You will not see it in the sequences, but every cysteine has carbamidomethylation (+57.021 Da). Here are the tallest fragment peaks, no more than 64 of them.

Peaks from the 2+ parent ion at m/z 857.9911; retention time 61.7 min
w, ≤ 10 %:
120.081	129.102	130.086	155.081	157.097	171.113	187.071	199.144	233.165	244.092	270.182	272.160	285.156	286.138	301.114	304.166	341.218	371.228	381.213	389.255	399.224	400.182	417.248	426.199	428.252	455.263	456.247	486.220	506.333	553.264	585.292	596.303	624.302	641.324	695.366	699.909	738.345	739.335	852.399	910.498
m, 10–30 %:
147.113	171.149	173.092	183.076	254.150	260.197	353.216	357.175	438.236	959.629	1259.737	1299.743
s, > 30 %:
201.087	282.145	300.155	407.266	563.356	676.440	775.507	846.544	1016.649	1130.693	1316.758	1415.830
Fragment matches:
mz,ion
201.087,b2
300.155,b3
1316.758,y13
563.356,y5
846.544,y8
676.440,y6
1016.649,y10
407.266,y3
1130.693,y11
775.507,y7
282.145,b3-H2O
1415.830,y14
173.092,a2
183.076,b2-H2O
1259.737,y12
959.629,y9
171.149,int. VV-CO
147.113,y1
260.197,y2
438.236,b5-H2O
1299.743,y13-NH3
286.138,int. VGE
400.182,int. VGEN
187.071,int. GE
506.333,y4
399.224,b4
199.144,int. VV
381.213,b4-H2O
738.345,b8-H2O
371.228,a4
120.081,Imm-F
270.182,int. AVV
129.102,y1-H2O
130.086,y1-NH3
699.909,y14-NH3++
341.218,int. GLAV
585.292,b6
304.166,int. GVF
456.247,b5
285.156,int. NGL
157.097,int. VG
428.252,a5
171.113,int. AV
272.160,a3
389.255,y3-H2O
244.092,int. EN
417.248,int. IGVF
301.114,int. GEN
Top hit: EAVVGENGLAVIGVFLK (confidence 99%)
PTMs: none
Formula: C79H131N19O23
Calculated monoisotopic mass: 1713.9665 Da
Intensity explained: 90%
From protein: Carbonic anhydrase 5A, mitochondrial (CA5A, P35218)
Residues: 169-185
Organism: Homo sapiens
Order not shown by the fragments: E1-A2

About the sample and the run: The sample material stems from Homo sapiens. Digestion of the proteins employed trypsin. Fragmentation technique: HCD.